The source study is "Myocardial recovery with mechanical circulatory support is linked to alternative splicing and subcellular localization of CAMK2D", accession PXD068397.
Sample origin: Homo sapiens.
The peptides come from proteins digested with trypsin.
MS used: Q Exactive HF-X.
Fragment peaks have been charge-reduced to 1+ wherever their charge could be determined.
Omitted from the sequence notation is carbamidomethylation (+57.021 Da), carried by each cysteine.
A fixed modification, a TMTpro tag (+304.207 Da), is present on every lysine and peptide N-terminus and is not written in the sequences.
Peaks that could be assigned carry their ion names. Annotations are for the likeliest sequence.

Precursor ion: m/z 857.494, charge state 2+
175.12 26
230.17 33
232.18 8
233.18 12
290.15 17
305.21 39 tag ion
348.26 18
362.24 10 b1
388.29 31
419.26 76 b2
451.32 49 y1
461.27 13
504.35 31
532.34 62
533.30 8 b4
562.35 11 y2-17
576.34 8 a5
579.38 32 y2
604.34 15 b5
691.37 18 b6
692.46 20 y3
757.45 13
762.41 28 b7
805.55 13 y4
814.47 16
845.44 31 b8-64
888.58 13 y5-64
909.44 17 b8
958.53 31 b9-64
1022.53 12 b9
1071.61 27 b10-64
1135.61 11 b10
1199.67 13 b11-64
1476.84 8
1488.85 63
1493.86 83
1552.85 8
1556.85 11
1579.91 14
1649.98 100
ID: GGGGASAM[Oxidation]LIQK (confidence 0.99)
Modifications: oxidation on M8; Chemical formula: C61[13C]14H130N16[15N]4O22S; Calculated mass: 1712.9740 Da; Explained intensity: 46%; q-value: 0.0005; Organism: Homo sapiens; Neutral mass: 1712.973 Da; Order not shown by the fragments: none